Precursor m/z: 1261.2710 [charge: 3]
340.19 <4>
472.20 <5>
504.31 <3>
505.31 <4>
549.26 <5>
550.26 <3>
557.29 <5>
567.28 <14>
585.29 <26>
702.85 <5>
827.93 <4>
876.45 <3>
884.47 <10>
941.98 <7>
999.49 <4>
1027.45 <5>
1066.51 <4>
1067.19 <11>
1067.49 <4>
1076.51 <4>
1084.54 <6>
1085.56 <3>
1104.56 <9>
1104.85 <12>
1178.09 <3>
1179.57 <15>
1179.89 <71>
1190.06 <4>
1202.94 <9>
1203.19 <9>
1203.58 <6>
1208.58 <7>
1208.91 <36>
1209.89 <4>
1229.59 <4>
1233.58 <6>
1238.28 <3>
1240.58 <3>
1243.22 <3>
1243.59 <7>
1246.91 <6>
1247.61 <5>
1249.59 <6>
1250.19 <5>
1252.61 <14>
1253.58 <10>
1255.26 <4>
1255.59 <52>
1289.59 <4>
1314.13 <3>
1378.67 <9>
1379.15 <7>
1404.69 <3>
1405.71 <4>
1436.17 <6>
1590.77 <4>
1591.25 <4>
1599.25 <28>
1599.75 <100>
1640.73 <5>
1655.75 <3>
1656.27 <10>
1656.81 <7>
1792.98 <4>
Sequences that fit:
  ASSPELPTEDEQGSWGIDDLHISLQAEQEDTQKK (confidence 90%)
Theoretical neutral mass: 3780.7602 Da
Share of listed intensity explained: 45%
Bond coverage: 13 of 33
Neutral mass: 3780.791 Da
Stretches of unproven order: A1-E5, P7-D10, E11-W15, G16-I17, H21-I22, S23-L24, A26-E27, Q28-D30, T31-K34
Peak annotations:
504.31: y4
876.45: y7 +QED
1076.51: y9 +AE
1404.69: y12 +SLQ
702.85: y12 2+
827.93: y14 2+ +HI
884.47: y15 2+ +L
941.98: y16 2+ +D
999.49: y17 2+ +D
1084.54: y19 2+ +GI
1599.25: y28 2+
472.20: b5
585.29: b6 +L
1027.45: b10
1289.59: b24 2+
567.28: b6-H2O
557.29: a6
1255.26: p-H2O 3+
1255.59: p-NH3 3+
340.19: internal PEL
1599.75: y28 2+ M+1

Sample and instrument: Recorded for this sample: run type: standard. Peptides were fragmented with HCD. Origin: chemical peptide synthesis.